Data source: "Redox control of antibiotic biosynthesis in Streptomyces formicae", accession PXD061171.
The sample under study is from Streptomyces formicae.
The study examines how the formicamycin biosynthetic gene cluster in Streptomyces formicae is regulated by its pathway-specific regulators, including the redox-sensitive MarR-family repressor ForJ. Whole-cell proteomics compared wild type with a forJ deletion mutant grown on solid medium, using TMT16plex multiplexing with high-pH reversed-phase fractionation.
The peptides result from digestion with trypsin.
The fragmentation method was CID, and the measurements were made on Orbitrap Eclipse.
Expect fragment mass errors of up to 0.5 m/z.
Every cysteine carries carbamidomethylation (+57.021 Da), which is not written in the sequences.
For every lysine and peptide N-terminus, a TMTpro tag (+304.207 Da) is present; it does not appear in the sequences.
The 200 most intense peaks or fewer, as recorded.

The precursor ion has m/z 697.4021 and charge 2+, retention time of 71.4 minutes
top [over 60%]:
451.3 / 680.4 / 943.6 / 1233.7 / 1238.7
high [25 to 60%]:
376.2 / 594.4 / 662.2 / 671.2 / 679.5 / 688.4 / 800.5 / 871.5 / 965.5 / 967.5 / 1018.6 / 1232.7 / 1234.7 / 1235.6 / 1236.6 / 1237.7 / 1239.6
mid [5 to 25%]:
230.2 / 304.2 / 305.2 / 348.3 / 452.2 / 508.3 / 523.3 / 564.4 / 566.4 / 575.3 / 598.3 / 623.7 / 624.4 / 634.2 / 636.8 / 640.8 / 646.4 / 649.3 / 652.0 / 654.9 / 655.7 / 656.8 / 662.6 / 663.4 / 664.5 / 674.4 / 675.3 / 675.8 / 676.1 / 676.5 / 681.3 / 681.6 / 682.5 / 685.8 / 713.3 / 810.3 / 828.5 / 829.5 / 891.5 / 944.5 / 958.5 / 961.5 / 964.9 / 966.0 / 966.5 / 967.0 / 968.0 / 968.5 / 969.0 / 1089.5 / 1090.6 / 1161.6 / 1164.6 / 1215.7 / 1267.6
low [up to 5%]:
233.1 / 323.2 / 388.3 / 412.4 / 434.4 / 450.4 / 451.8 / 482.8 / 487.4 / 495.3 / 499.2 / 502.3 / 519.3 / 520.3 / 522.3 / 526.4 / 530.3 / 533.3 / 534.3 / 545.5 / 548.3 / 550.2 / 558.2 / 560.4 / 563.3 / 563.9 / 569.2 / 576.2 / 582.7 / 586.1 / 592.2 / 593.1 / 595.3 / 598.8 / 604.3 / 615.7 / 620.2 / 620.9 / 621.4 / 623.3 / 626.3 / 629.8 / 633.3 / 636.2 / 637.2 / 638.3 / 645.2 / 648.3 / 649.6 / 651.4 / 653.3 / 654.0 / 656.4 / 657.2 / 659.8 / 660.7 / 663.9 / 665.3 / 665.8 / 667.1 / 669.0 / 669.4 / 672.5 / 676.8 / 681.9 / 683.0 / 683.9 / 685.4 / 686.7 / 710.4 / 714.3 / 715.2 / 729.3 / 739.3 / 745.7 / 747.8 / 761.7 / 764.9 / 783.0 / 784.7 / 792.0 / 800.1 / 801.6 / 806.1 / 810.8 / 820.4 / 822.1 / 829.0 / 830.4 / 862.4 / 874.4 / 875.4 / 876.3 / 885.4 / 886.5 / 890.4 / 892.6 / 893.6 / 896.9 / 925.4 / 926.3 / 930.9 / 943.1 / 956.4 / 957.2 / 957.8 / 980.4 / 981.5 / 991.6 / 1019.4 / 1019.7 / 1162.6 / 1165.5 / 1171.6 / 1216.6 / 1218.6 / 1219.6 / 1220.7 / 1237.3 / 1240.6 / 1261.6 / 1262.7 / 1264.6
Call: AFASFDK, 99%
PTMs: only the fixed ones | Precursor error: -0.1 ppm | Cleavages seen: 6 of 6 | Organism: Streptomyces formicae | Residues the ladder does not order: none
Annotation: 943.6 (b6), 451.3 (y1), 1018.6 (y6), 688.4 (prec-18^2+), 800.5 (y4), 594.4 (b3), 871.5 (y5), 376.2 (b1), 523.3 (b2), 566.4 (y2 or a3), 944.5 (b6 13C), 713.3 (y3), 828.5 (b5), 348.3 (a1), 495.3 (a2), 714.3 (y3 13C), 801.6 (y4 13C), 595.3 (b3 13C)